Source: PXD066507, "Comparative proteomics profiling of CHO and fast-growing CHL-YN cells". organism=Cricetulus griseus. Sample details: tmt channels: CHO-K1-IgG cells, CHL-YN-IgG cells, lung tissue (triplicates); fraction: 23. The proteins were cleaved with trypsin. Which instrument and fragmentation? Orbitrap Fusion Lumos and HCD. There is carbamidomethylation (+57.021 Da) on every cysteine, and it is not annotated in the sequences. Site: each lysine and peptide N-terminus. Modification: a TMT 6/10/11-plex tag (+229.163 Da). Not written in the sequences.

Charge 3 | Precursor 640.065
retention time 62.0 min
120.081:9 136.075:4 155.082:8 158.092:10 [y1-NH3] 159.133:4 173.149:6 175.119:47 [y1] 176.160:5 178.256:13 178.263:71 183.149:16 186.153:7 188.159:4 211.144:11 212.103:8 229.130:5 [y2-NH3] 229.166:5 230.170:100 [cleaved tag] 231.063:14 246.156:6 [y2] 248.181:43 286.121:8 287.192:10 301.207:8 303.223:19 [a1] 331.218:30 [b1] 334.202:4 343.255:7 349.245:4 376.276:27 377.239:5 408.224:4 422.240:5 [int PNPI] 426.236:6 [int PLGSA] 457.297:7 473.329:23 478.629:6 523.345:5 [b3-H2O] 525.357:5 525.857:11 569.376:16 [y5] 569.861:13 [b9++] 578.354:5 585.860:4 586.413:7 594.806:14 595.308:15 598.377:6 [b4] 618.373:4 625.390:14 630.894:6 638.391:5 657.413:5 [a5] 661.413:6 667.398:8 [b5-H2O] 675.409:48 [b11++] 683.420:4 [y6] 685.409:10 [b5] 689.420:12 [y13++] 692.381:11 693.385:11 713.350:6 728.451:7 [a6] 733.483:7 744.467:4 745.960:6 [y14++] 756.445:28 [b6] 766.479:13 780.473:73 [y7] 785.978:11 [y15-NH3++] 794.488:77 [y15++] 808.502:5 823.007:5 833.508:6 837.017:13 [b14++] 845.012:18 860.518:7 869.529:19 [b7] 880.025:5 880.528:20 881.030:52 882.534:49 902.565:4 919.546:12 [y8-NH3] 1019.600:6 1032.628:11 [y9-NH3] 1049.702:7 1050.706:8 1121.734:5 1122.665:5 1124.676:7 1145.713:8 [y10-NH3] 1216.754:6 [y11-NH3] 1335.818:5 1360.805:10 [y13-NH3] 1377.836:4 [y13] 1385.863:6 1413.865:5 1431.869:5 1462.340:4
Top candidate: TPLGSALLRPNPILAR
Match confidence: very strong
Elemental formula: C84[13C]4H153N24[15N]O22; Theoretical neutral mass: 1917.1727 Da; Matched intensity: 47%; Bond coverage: 12 of 15; Order not shown by the fragments: L8-R9, P12-L14